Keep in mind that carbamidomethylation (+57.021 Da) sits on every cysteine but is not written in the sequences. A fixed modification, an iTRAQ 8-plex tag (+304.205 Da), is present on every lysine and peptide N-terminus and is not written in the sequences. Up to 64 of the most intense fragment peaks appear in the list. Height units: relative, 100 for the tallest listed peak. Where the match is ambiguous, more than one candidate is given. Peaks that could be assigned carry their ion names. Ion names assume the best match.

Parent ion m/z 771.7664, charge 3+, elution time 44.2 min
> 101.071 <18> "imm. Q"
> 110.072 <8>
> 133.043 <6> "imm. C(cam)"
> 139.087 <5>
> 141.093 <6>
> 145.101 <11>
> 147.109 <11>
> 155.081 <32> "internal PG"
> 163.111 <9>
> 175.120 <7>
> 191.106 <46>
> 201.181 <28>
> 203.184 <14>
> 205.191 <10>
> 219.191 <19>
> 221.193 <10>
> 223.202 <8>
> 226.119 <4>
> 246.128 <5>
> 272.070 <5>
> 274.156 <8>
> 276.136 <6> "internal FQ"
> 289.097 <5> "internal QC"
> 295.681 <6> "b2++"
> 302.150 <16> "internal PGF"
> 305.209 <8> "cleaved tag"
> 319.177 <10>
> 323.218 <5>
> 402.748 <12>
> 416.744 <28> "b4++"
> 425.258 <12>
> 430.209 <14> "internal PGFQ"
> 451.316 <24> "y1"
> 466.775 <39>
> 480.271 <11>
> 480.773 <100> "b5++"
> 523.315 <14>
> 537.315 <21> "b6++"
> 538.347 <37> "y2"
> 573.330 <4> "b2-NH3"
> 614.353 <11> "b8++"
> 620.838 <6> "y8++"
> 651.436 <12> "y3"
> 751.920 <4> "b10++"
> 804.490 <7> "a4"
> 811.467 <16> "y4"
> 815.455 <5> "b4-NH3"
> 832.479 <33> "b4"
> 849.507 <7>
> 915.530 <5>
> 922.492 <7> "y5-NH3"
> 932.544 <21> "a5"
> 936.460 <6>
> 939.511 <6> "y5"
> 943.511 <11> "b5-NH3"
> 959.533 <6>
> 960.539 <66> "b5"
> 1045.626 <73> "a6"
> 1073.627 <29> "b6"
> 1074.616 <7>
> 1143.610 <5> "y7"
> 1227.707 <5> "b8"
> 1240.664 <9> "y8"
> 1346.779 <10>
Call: RELEQIPGFQCLSK
Confidence: high, 99%
Modified residues: only the fixed ones
Precursor mass error: +0.1 ppm
Protein: Serine hydrolase RBBP9 (RBBP9, A0A452FWR4)
Organism: Capra hircus
Observed mass: 2312.277 Da
Stretches of unproven order: R1-E2, L3-E4

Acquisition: Species sampled: Capra hircus. Digested with trypsin. Instrument: Q Exactive HF.